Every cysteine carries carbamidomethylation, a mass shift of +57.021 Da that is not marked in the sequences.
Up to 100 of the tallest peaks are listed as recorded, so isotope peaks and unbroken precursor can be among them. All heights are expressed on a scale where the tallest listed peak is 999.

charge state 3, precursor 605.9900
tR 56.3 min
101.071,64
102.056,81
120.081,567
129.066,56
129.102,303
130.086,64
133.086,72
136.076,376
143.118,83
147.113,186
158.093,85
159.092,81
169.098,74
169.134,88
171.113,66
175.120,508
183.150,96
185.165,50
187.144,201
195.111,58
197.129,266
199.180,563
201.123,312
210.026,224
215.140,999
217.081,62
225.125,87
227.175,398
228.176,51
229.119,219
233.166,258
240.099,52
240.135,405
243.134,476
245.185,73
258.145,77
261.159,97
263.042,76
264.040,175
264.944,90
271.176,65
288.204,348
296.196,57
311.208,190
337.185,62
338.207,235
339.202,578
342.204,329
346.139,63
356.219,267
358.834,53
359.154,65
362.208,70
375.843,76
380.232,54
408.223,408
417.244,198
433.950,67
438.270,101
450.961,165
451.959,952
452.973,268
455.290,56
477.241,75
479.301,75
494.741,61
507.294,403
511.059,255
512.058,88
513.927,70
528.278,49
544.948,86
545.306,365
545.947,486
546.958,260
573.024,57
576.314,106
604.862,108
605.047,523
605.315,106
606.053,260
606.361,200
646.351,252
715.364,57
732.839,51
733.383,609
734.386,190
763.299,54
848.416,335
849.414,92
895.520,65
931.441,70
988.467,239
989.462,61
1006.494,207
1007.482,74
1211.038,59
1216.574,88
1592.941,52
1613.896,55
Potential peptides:
  ELLLLDLGTDSTQELR 0.90
Modified residues: none; Elemental formula: C78H134N20O29; Theoretical neutral mass: 1814.9626 Da; Backbone bonds with an ion: 10 of 15; Neutral mass: 1814.948 Da
Marked peaks: 215.140 [a2], 733.383 [y6], 175.120 [y1], 243.134 [b2], 545.306 [y4], 288.204 [y2], 848.416 [y7], 342.204 [internal LLD], 356.219 [b3], 646.351 [y5], 988.467 [y9-18], 338.207 [b3-18], 1006.494 [y9], 417.244 [y3], 734.386 [y6 isotope], 849.414 [y7 isotope], 1216.574 [y11-18], 225.125 [b2-18], 158.093 [y1-17], 102.056 [a1], 931.441 [y8-18], 271.176 [y2-17], 101.071 [immonium Q], 989.462 [y9-18 isotope], 494.741 [y9-18^2], 715.364 [y6-18], 455.290 [internal LLLD], 528.278 [y4-17]

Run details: The sample under study is from Homo sapiens. Conditions of this sample: material: ejaculated spermatozoa. Proteolysis was carried out with trypsin. Fragmentation | HCD.